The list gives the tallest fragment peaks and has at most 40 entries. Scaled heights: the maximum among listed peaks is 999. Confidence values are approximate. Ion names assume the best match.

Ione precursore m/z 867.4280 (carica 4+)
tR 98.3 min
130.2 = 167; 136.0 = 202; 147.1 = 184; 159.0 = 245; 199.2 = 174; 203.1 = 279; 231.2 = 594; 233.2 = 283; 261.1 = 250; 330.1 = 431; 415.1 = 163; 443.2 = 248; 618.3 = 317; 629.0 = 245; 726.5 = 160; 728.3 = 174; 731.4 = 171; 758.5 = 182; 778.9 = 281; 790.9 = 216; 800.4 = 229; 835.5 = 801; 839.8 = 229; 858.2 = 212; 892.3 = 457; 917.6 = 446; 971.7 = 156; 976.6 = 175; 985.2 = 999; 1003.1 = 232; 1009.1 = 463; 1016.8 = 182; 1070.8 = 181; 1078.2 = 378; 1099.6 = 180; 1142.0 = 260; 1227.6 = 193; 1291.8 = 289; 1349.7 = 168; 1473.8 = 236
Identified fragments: 1227.6 (y9), 728.3 (y11²⁺), 778.9 (y12²⁺), 835.5 (y13²⁺), 892.3 (y14²⁺), 985.2 (y15²⁺), 1078.2 (y17²⁺), 1142.0 (y18²⁺), 1291.8 (y21²⁺), 1009.1 (y25³⁺), 231.2 (b2), 330.1 (b3), 443.2 (b4), 203.1 (a2), 415.1 (y3-NH3 or a4), 159.0 (imm(W))
Best match: MVVLPTEDGEIQSVWLLTEVDHWNNEKER - probable, 90%
Modifications: none
Molecular formula: C153H236N40O50S
Intensity explained: 55%
Bonds covered: 12 of 28
Precursor neutral mass: 3465.683 Da
Order not shown by the fragments: M1-V2, P5-D8, G9-I11, S13-V14, E19-V20, D21-R29

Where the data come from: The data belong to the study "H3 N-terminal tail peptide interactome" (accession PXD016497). The sample originates from Xenopus laevis. Sample conditions: material: egg extract; extract: biotinylated H3.3 N-terminal tail peptide pull-down, streptavidin beads. Digested with trypsin. These are HCD spectra acquired on Orbitrap Fusion. Low-resolution MS/MS; allow 0.5 m/z on fragment masses.